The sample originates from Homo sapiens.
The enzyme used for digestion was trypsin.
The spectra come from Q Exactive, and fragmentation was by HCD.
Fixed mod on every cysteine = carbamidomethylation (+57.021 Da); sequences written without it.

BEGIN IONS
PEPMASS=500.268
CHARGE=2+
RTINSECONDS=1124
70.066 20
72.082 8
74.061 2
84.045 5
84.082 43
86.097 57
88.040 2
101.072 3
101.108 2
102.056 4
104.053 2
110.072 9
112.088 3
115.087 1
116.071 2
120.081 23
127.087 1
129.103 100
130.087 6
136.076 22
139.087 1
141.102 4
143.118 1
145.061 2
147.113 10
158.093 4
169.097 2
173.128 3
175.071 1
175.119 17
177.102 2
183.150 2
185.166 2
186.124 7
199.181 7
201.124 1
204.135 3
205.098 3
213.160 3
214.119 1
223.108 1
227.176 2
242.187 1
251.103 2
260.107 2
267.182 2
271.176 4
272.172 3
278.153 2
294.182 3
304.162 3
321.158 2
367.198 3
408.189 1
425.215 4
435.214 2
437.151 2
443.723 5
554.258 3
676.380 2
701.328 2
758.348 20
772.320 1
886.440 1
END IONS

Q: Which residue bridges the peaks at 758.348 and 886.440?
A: The spacing of 128.092 matches lysine (K), whose residue mass is 128.095.

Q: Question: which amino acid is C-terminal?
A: R = arginine.

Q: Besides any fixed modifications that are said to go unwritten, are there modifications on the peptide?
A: Nope.

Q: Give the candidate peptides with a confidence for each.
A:
1. LKGFESYR [0.99]

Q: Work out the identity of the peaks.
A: 84.045 imm. E-H2O, 84.082 imm. K-NH3, 86.097 imm. L/I, 101.108 imm. K, 102.056 imm. E, 112.088 imm. R-NH3, 120.081 imm. F, 136.076 imm. Y, 158.093 y1-NH3, 175.119 y1, 242.187 b2, 321.158 y2-NH3, 408.189 y3-NH3, 425.215 y3, 435.214 y7-NH3++, 443.723 y7++, 554.258 y4, 701.328 y5, 758.348 y6, 886.440 y7

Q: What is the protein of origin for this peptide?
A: Signal-induced proliferation-associated protein 1 (SIPA1, Q96FS4), residues 373 to 380.

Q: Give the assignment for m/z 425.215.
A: Peak m/z 425.215 -> y3: the last 3 residues (SYR), charge 1+.

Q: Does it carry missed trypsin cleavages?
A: Missed cleavages: 1; C-terminal to K2.